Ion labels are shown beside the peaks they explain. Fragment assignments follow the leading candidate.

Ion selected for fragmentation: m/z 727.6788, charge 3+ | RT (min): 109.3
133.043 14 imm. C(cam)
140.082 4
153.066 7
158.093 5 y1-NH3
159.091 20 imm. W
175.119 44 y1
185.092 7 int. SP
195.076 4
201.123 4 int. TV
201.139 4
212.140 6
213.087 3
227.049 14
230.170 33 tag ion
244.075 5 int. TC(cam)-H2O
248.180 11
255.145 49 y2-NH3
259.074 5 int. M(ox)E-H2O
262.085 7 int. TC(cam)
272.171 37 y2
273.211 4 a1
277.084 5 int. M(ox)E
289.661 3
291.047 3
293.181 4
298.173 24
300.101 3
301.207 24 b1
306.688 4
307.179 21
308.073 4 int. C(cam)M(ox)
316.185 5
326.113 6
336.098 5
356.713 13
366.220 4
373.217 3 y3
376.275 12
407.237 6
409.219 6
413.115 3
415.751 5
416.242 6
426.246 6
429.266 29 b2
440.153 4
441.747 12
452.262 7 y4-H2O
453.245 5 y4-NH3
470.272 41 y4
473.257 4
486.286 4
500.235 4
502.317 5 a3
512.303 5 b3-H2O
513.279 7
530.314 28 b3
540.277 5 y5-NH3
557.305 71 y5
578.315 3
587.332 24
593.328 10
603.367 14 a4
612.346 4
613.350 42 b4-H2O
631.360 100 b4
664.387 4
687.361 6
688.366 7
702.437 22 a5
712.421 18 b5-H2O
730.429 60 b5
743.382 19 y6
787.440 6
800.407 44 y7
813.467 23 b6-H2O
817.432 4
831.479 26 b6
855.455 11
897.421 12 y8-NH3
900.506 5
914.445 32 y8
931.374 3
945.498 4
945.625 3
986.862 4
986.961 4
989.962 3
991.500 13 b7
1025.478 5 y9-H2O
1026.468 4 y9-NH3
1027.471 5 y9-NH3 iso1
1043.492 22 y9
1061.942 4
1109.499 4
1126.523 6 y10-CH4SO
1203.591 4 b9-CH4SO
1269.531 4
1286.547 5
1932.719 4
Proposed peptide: (tmt)-AQTTVTC(cam)M(ox)ENGWSPTPR
Reliability: 99%
Lower-ranked matches: none close
Molecular formula: C88[13C]4H146N25[15N]O31S2 | Bond coverage: 16 of 16 | Protein: Complement factor H (CFH, P08603) | Neutral mass: 2180.015 Da

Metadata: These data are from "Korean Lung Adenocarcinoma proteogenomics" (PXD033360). The origin of the sample is Homo sapiens. Sample details: material: lung tissue; clinical group: never-smoker lung adenocarcinoma without EGFR or ALK alteration; extract: tryptic peptides, high-pH reversed-phase fraction, global proteome; fraction: 5. Proteolysis: trypsin. The peptide ions were fragmented by HCD; the mass spectrometer was Q Exactive.